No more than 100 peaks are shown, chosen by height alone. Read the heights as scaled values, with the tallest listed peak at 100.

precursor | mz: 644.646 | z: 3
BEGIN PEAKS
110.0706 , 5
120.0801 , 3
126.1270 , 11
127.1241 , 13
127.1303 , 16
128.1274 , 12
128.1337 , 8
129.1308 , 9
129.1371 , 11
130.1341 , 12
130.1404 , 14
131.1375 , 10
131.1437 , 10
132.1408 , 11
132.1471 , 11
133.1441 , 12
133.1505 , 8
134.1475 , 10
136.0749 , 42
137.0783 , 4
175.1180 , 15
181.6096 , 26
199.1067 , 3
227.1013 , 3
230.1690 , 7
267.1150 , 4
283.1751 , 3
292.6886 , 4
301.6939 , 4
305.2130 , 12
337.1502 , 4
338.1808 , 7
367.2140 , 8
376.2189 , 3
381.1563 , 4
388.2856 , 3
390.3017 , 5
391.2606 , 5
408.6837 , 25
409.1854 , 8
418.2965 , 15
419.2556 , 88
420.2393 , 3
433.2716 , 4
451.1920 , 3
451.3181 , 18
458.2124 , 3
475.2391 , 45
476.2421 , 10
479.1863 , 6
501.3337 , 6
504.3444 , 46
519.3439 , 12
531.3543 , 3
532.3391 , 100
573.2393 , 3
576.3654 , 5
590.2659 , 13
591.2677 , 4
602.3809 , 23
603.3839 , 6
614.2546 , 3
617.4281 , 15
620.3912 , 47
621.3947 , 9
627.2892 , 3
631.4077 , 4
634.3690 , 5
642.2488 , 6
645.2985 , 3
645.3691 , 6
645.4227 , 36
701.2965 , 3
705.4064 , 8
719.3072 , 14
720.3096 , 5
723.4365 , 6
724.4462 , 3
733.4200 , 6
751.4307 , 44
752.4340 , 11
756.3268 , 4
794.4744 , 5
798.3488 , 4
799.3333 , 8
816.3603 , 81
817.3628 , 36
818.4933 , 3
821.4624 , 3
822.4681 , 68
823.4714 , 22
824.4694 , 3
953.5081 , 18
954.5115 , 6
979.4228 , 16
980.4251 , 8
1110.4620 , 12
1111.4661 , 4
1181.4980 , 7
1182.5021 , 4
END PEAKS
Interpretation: (tmtpro)-LTTMAMYPEDHYR
Estimated confidence: 99%
PTMs: a TMTpro tag on the N-terminus
Chemical formula: C79[13C]7H131N19[15N]2O25S2
Calculated mass: 1930.9242 Da
Backbone bonds with an ion: 12 of 12
Peak annotations:
110.0706 immonium H
126.1270 reporter
127.1241 reporter
127.1303 reporter
128.1274 reporter
128.1337 reporter
129.1308 reporter
129.1371 reporter
130.1341 reporter
130.1404 reporter
131.1375 reporter
131.1437 reporter
132.1408 reporter
132.1471 reporter
133.1441 reporter
133.1505 reporter
134.1475 reporter
136.0749 immonium Y
137.0783 immonium Y isotope
175.1180 y1
199.1067 int(PE-CO)
227.1013 int(PE)
305.2130 whole tag
338.1808 y2
390.3017 a1
408.6837 y6++
409.1854 y6++ isotope
418.2965 b1
458.2124 y3-NH3
475.2391 y3
476.2421 y3 isotope
479.1863 int(PEDH)
501.3337 b2-H2O
519.3439 b2
573.2393 y4-NH3
590.2659 y4
591.2677 y4 isotope
602.3809 b3-H2O
603.3839 b3-H2O isotope
620.3912 b3
621.3947 b3 isotope
642.2488 int(PEDHY)
701.2965 y5-H2O
719.3072 y5
720.3096 y5 isotope
723.4365 a4
724.4462 a4 isotope
733.4200 b4-H2O
751.4307 b4
752.4340 b4 isotope
794.4744 a5
798.3488 y6-H2O
799.3333 y6-NH3
816.3603 y6
817.3628 y6 isotope
822.4681 b5
823.4714 b5 isotope
824.4694 b5 2nd isotope
953.5081 b6
954.5115 b6 isotope
979.4228 y7
980.4251 y7 isotope
1110.4620 y8
1111.4661 y8 isotope
1181.4980 y9
1182.5021 y9 isotope

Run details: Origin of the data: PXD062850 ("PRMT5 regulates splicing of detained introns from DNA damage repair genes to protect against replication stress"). The sample was obtained from Homo sapiens. The sample: material: Merkel cell carcinoma cells. Digestion enzyme: trypsin. Instrument: Orbitrap Eclipse (fragmentation by HCD).